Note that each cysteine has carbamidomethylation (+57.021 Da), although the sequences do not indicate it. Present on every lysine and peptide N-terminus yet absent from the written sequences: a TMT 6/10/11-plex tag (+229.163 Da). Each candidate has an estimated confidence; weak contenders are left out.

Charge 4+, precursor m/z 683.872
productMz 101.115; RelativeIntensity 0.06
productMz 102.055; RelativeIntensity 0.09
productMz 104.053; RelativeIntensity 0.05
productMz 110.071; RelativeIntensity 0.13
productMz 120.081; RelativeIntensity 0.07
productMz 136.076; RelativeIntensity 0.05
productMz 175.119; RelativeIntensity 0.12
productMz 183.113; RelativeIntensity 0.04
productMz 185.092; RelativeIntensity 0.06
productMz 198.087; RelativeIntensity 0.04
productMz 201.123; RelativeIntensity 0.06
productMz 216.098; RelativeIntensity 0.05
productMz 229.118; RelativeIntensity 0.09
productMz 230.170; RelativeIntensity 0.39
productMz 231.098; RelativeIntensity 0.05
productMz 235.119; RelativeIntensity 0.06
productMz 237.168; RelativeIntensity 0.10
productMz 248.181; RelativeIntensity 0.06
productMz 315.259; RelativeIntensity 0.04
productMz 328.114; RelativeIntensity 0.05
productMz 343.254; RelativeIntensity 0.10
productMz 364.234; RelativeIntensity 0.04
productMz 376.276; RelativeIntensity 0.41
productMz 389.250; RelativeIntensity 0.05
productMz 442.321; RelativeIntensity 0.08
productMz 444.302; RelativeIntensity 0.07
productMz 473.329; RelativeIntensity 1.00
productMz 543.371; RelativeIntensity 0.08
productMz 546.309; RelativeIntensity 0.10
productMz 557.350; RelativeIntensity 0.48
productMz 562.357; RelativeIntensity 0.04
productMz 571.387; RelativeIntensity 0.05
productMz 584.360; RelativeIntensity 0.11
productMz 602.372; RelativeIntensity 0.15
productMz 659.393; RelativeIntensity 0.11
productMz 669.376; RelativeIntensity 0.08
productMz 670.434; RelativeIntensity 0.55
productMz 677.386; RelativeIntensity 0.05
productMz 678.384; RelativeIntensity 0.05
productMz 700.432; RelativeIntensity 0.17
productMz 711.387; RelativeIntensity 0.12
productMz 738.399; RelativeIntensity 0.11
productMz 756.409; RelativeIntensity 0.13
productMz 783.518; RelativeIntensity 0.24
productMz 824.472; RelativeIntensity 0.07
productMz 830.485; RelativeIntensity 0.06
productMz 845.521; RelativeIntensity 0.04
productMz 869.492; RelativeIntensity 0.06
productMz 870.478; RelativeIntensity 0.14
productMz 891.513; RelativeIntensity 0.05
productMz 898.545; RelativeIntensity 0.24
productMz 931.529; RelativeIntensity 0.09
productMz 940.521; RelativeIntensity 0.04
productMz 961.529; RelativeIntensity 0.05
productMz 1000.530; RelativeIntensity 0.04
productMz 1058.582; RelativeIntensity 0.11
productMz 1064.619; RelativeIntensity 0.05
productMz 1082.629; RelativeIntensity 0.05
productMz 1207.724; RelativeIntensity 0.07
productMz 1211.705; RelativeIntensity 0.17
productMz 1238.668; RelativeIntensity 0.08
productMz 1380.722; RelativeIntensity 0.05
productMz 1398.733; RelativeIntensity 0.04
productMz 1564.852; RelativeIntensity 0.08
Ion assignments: 102.055 -> imm(E); 198.087 -> internal NT-H2O; 201.123 -> internal DI-CO; 216.098 -> internal NT; 229.118 -> internal DI; 230.170 -> tag ion; 231.098 -> internal TE; 237.168 -> y2++; 315.259 -> a1; 343.254 -> b1; 376.276 -> y1; 442.321 -> b2; 473.329 -> y2; 557.350 -> b3; 584.360 -> y3-H2O; 602.372 -> y3; 670.434 -> b4; 783.518 -> b5; 830.485 -> y5; 898.545 -> b6; 931.529 -> y6; 1082.629 -> b8-H2O; 1398.733 -> b12-H2O
Peptide matches:
#1 IVDIIDTTGSGDVNTATEVEPK | very high
Monoisotopic mass: 2731.4533 Da | Explained intensity: 59% | Protein's organism: Homo sapiens | Observed mass: 2731.459 Da | Stretches of unproven order: T7-A16, E18-V19

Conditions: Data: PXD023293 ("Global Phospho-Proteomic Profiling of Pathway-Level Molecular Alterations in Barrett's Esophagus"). Sample source (organism): Homo sapiens. Sample details: material: esophageal biopsy; multiplexed: Barrett's esophagus, paired adjacent normal and non-Barrett's control biopsies. The proteins were cleaved with trypsin. Instrument for these spectra: Q Exactive HF-X. Fragments with a clear isotope pattern were recalculated as singly charged ions.